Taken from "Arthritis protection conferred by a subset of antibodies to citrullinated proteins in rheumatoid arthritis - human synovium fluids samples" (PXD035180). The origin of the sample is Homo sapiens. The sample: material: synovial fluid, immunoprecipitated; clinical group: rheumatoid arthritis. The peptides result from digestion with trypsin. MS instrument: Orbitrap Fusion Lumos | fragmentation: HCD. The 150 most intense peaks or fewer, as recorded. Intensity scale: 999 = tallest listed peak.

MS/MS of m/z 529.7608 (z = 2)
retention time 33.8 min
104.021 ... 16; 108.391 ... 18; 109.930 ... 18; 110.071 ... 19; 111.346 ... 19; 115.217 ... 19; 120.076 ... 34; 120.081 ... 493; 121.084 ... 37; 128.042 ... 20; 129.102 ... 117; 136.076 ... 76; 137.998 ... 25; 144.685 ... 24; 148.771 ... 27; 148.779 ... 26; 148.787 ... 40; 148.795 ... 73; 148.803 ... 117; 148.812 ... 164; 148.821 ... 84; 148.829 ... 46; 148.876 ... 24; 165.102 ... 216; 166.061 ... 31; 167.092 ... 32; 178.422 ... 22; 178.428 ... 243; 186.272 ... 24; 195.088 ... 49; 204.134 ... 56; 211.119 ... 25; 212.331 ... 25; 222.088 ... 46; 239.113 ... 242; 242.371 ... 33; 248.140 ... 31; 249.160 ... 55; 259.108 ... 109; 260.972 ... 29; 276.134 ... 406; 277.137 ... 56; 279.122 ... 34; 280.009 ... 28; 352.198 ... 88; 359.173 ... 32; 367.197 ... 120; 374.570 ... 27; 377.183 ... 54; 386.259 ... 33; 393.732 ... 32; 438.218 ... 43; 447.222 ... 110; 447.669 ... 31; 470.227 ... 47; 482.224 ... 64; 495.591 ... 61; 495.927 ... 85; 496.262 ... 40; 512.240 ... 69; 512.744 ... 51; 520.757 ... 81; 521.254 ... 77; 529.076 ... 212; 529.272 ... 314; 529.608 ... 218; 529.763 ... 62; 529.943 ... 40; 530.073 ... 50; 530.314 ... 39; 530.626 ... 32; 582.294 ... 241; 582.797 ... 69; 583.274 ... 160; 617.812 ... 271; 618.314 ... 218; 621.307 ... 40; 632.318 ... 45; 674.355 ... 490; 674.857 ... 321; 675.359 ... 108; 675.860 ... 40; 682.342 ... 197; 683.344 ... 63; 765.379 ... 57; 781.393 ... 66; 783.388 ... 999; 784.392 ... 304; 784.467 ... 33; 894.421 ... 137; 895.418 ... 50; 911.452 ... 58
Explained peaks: 204.13 -> y2 +GK; 367.20 -> y3 +Y; 482.22 -> y4 +D; 583.27 -> y5 +T; 682.34 -> y6 +V; 783.39 -> y7 +T; 911.45 -> y8 +Q; 276.13 -> b2 +FQ; 377.18 -> b3 +T; 129.10 -> y1-H2O; 765.38 -> y7-H2O; 894.42 -> y8-NH3; 447.22 -> y8-H2O^2; 259.11 -> b2-NH3; 359.17 -> b3-H2O; 248.14 -> a2; 520.76 -> precursor-H2O^2; 529.76 -> precursor^2; 120.08 -> immonium F; 136.08 -> immonium Y; 121.08 -> immonium F isotope; 277.14 -> b2 isotope; 521.25 -> precursor-H2O^2 isotope; 683.34 -> y6 isotope; 784.39 -> y7 isotope; 895.42 -> y8-NH3 isotope
Putative peptide: FQTVTDYGK
Estimated probability: 99%
Chemical formula: C48H71N11O16; Calculated monoisotopic mass: 1057.5080 Da; Error: -0.9 ppm; Matched intensity: 43%; Bonds covered: 7 of 8; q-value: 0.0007; Protein's organism: Homo sapiens; Order not shown by the fragments: G8-K9